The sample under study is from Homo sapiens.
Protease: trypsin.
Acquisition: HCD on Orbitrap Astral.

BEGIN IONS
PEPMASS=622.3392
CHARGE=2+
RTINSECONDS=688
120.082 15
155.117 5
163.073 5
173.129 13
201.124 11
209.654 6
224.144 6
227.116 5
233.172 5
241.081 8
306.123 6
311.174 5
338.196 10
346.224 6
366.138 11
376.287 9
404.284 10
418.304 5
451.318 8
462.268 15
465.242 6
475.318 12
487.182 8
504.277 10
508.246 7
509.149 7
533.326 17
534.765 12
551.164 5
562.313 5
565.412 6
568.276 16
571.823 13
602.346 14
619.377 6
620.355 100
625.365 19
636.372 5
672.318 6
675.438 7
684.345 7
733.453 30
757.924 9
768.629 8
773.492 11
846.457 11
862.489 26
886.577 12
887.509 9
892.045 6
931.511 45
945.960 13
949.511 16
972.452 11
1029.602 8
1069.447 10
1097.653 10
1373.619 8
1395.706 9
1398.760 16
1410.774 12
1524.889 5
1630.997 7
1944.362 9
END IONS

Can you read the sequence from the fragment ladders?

The precursor m/z of 622.3392 at charge 2+ translates to a neutral mass of 1242.664 Da.

b ions, from the N-terminus, starting at a proton (1.007):
b1 404.284: +403.277 = V with the terminal +304.21
b2 533.326: +129.042 = E
b3 620.355: +87.029 = S
b4 733.453: +113.098 = L/I
b5 862.489: +129.036 = E
b6 949.511: +87.022 = S
The gap from the last b ion to the whole peptide (MH+, less water) is 276.15, which corresponds to a gap that fits L/I + Y (order open)

Sequence with mass gaps: [+304.2071]-VESLES[276.15 Da]. Leu and Ile weigh the same, so both are written L.

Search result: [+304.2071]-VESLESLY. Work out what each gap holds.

LY weighs 276.147, for the gap of 276.15.
Whole peptide: calculated 1242.667 Da, measured 1242.664.

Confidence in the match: strong, 95%
Matched peaks: {"a1": 376.29, "b1": 404.28, "b2": 533.33, "b3-H2O": 602.35, "b3": 620.36, "b4": 733.45, "b5": 862.49, "b6-H2O": 931.51, "b6": 949.51}